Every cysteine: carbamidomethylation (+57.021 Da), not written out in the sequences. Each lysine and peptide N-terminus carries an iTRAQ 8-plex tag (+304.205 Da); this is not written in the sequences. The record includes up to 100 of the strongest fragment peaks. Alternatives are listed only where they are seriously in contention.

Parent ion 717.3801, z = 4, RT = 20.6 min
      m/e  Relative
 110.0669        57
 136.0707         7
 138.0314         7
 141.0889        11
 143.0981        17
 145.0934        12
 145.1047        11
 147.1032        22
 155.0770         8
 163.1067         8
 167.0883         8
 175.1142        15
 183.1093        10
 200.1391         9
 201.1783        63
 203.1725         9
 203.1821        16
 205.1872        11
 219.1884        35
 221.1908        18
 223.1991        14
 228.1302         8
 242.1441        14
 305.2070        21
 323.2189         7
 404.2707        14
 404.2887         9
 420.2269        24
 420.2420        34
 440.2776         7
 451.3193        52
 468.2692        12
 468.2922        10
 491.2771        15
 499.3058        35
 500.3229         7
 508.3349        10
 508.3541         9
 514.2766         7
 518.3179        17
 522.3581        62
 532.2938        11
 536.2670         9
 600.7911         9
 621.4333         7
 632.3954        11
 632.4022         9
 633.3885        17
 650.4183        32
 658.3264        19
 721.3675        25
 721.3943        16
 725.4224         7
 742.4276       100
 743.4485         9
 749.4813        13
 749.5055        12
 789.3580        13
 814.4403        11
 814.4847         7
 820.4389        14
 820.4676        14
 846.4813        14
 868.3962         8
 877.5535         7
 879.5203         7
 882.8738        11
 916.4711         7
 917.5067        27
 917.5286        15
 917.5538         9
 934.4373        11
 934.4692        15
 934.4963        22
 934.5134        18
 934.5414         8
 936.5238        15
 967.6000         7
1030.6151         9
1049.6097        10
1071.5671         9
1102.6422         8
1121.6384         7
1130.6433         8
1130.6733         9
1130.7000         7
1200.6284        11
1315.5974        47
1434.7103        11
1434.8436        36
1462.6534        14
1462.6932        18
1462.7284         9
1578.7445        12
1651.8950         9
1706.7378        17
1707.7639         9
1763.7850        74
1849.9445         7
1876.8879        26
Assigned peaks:
451.3193 → y1 +K
522.3581 → y2 +A
650.4183 → y3 +Q
749.4813 → y4 +V
877.5535 → y5 +Q
420.2420 → b1 +D
491.2771 → b2 +A
721.3675 → b4 +TE
820.4389 → b5 +V
934.4692 → b6 +N
536.2670 → b7^2+ +H
600.7911 → b8^2+ +E
1315.5974 → b9 +D
1462.6932 → b10 +F
789.3580 → b11^2+ +N(+0.98)
1706.7378 → b12 +E
1763.7850 → b13 +G
632.4022 → y3-H2O
633.3885 → y3-NH3
916.4711 → b6-H2O
Candidate sequences:
- DATEVNHEDFN(+0.98)EGIIQVQAK (prob. 0.90)
- DATEVNHEDFNEGIIQVQAK selected as M+1 (prob. 0.05)
Deamidation and a 13C precursor both add about 1 Da.
Mods: deamidation on N11
Formula: C110[13C]14H196N32[15N]2O43
Monoisotopic mass: 2865.4606 Da
Intensity explained: 29%
Bonds covered: 17 of 19
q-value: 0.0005
Order not shown by the fragments: T3-E4

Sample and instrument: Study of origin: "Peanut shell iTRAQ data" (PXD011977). The biological source of the sample is Arachis hypogaea. Conditions of this sample: run type: fraction series; material: shell; extract: high-pH reversed-phase peptide fraction; itraq channels: mixed treatment conditions. The peptides come from proteins digested with trypsin. Acquired on TripleTOF 5600.